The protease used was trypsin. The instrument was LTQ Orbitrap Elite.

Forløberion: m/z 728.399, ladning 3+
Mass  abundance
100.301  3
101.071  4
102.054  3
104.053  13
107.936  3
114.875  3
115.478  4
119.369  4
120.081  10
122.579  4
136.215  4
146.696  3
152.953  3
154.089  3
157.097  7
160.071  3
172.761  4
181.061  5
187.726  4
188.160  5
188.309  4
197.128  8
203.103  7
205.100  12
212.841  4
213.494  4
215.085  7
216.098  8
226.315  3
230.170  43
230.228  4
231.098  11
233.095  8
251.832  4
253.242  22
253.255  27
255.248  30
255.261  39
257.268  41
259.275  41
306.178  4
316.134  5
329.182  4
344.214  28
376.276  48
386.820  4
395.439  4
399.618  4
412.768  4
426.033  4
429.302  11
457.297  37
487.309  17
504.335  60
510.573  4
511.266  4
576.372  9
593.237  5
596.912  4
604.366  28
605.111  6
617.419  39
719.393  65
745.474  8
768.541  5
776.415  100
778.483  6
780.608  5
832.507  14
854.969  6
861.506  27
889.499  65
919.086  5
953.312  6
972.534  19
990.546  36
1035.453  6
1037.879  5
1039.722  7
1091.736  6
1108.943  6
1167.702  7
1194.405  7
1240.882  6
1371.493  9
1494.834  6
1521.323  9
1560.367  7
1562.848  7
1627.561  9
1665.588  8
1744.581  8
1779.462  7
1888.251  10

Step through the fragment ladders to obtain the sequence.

Precursor record: m/z 728.399 | charge 3+ | neutral mass 2182.175 Da.

The y-ion series, read from the C-terminus, with a start of 19.018 (water plus a proton):
y1 376.276: +357.258 = K(+229.16)
y2 504.335: +128.059 = Q
y3 617.419: +113.084 = L/I
y4 745.474: +128.055 = Q
y5 832.507: +87.033 = S
From the last y ion up to MH+: 1350.68 = a gap, left open

From the N-terminus, the b series, with one proton (1.007) as its origin:
b1 344.214: +343.207 = N with the terminal +229.16
b2 457.297: +113.083 = L/I
b3 604.366: +147.069 = F
b4 719.393: +115.027 = D
b5 776.415: +57.022 = G
b6 889.499: +113.084 = L/I
b7 990.546: +101.047 = T

Across the two ladders, b 990.546 to the complement of y 832.507: 361.14 = a gap, left open

These singly charged ions give only part of the sequence: [TMT6plex]-NLFDGLT<gap 361.14>SQLQK[TMT6plex]. Read L as L or I.

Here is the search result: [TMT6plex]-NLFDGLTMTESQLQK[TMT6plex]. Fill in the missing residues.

Gap 361.14 -> MTE (361.131)
Peptide mass: 2182.171 Da (calculated).

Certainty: 99%
Assigned peaks: imm(Q) (101.071) | imm(E) (102.054) | imm(M) (104.053) | imm(F) (120.081) | TE-CO internal (203.103) | TM-CO internal (205.100) | TM-H2O internal (215.085) | SQ internal (216.098) | cleaved tag (230.170) | TE internal (231.098) | TM internal (233.095) | SQL internal (329.182) | b(1)+ (344.214) | y(1)+ (376.276) | a(2)+ (429.302) | b(2)+ (457.297) | y(2)-NH3+ (487.309) | y(2)+ (504.335) | a(3)+ (576.372) | b(3)+ (604.366) | y(3)+ (617.419) | b(4)+ (719.393) | y(4)+ (745.474) | b(5)+ (776.415) | y(5)+ (832.507) | a(6)+ (861.506) | b(6)+ (889.499) | b(7)-H2O+ (972.534) | b(7)+ (990.546)